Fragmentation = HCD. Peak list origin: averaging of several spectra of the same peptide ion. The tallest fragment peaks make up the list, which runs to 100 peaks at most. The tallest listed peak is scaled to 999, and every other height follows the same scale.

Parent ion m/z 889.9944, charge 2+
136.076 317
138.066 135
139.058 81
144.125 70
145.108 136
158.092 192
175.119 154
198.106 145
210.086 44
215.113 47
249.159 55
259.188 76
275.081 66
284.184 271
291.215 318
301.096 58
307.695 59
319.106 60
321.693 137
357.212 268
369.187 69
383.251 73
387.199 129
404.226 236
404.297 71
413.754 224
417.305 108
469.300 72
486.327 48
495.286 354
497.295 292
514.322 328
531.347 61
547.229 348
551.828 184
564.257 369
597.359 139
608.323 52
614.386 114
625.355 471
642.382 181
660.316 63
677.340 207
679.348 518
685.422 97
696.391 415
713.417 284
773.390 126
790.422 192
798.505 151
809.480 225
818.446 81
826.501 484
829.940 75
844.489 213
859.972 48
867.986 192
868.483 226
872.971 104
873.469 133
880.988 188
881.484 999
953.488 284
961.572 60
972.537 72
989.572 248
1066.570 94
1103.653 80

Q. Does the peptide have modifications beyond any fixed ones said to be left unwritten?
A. Yes, the peptide is modified: an iTRAQ 4-plex tag on the N-terminus and carbamidomethylation on C10.

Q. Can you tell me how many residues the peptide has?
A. Length: 14 residues.

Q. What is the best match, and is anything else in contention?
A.
- (itraq4)-RVNQAIYLIC(cam)TGAR, probability 99%

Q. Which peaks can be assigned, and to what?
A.
136.076  immonium Y
145.108  whole tag
158.092  y1-NH3
175.119  y1
301.096  internal C(cam)TG-H2O
319.106  internal C(cam)TG
383.251  b2-NH3
387.199  y4-NH3
404.226  y4
486.327  a3
495.286  b7++
497.295  b3-NH3
514.322  b3
547.229  y5-NH3
551.828  b8++
564.257  y5
614.386  a4
625.355  b4-NH3
642.382  b4
660.316  y6-NH3
677.340  y6
685.422  a5
696.391  b5-NH3
713.417  b5
773.390  y7-NH3
790.422  y7
798.505  a6
809.480  b6-NH3
826.501  b6
880.988  precursor-H2O++
881.484  precursor-NH3++
953.488  y8
961.572  a7
972.537  b7-NH3
989.572  b7
1066.570  y9